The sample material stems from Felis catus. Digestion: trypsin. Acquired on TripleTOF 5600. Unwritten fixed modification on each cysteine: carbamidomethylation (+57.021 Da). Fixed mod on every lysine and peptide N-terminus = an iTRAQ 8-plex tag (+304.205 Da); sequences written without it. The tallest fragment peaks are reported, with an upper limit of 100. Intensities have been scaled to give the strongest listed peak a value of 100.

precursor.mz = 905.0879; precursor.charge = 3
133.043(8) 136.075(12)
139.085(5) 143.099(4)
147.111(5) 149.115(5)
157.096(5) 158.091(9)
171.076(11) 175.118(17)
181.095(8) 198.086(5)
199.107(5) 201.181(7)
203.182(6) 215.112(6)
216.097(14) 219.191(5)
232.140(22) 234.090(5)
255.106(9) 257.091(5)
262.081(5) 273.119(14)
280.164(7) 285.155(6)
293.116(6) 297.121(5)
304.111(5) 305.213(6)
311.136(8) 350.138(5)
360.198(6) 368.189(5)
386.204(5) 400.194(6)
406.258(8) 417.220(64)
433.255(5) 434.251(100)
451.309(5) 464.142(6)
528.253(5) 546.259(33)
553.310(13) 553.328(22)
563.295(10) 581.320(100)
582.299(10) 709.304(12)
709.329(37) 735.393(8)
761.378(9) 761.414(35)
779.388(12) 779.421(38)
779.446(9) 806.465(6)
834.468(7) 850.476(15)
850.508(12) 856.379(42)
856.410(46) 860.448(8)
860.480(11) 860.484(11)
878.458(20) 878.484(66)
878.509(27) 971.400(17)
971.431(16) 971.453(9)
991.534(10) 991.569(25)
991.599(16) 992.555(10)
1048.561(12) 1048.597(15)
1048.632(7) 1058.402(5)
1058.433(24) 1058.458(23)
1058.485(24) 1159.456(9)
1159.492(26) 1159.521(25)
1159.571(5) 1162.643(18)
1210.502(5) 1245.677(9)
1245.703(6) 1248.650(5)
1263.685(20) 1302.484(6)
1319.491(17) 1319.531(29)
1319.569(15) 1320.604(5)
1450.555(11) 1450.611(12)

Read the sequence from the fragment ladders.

Taking the precursor at m/z 905.0879 with its charge of 3+, we get a neutral mass of 2712.242 Da.

The y ions, taken from the C-terminus, build up from water plus a proton (19.018):
y1 175.118: +156.100 = R
y2 232.140: +57.022 = G
y3 360.198: +128.058 = Q
y4 417.220: +57.022 = G
y5 546.259: +129.039 = E
y6 709.329: +163.070 = Y
y7 856.379: +147.050 = F
y? 1159.492: +303.113 = a gap that this step does not resolve
y? 1319.531: +160.039 = C(+57.02)
y? 1450.555: +131.024 = M
Subtract the last y ion from the whole peptide (MH+): 1262.69 = a gap that this step does not resolve

b ladder as read from the N-terminus, with a proton (1.007) as the base:
b1 434.251: +433.244 = E with the terminal +304.21
b2 581.320: +147.069 = F
b4 779.421: +198.101 = a gap (could be P + T, in either order)
b5 878.484: +99.063 = V
b6 991.569: +113.085 = L/I
b7 1048.597: +57.028 = G
b8 1162.643: +114.046 = N
b9 1263.685: +101.042 = T

Sequence with mass gaps: EF[198.101]VLGNTMC[303.113]FYEGQGR. L = Leu or Ile.

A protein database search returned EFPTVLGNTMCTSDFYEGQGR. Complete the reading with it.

PT weighs 198.100, for the gap of 198.101.
TSD weighs 303.107, for the gap of 303.113.
Peptide mass: 2712.247 Da (calculated).

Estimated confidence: 99%
Explained peaks:
581.320	b2
434.251	b1
878.484	b5
417.220	y4
856.379	y7
779.421	b4
709.329	y6
761.414	b4-H2O
546.259	y5
1319.531	y11
1159.492	y10
991.569	b6
1058.458	y9
232.140	y2
553.328	a2
1263.685	b9
1162.643	b8
175.118	y1
971.431	y8
1048.597	b7
216.097	internal-NT
273.119	internal-GNT
136.075	imm Y
1450.555	y12
860.484	b5-H2O
158.091	y1-NH3
1245.677	b9-H2O
255.106	internal-GNT-H2O
406.258	a1
181.095	internal-PT-H2O
133.043	imm C(cam)
311.136	internal-FY
400.194	y4-NH3
464.142	internal-CTSD
305.213	cleaved tag
360.198	y3
215.112	y2-NH3
285.155	internal-LGN
1302.484	y11-NH3
198.086	internal-NT-H2O
386.204	internal-LGNT
199.107	internal-PT
304.111	internal-TSD
528.253	y5-H2O